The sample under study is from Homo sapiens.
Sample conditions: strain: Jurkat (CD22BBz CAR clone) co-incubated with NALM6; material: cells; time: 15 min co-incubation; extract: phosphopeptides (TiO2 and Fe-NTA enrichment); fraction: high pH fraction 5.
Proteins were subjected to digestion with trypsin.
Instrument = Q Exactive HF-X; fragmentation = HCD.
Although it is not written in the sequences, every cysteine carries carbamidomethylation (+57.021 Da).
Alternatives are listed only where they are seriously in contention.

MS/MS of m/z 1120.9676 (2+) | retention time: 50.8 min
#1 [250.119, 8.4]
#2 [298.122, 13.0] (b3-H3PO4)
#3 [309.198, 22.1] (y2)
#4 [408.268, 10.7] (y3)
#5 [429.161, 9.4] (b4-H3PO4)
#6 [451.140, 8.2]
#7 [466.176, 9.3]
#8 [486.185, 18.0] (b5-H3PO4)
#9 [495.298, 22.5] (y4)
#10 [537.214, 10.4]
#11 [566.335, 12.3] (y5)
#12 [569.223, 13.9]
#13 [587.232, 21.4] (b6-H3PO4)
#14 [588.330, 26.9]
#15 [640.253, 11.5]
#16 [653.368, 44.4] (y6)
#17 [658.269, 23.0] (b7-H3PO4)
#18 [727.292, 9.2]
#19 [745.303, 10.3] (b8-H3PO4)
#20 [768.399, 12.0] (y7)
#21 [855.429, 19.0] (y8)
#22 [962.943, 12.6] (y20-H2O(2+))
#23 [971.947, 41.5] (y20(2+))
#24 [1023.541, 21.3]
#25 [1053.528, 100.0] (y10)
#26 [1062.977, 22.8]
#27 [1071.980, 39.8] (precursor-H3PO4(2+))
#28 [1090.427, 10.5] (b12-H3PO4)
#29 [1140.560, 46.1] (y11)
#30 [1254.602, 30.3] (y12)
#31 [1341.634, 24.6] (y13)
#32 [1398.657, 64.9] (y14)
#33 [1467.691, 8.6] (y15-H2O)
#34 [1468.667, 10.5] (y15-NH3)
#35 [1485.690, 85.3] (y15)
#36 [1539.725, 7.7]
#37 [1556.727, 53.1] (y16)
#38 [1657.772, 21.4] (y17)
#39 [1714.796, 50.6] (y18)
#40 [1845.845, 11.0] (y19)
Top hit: MS[Phospho]PMGTASGSNSPTSDSASVQR[Label:13C(6)]
P(correct): 0.99
Runners-up: none close
Chemical formula: C77[13C]6H140N27O39PS2 | Precursor mass error: +1.1 ppm | Share of listed intensity explained: 85% | Backbone bonds with an ion: 18 of 21 | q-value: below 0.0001 | Source protein: AN1-type zinc finger protein 5 (ZFAND5, O76080) | Organism: Homo sapiens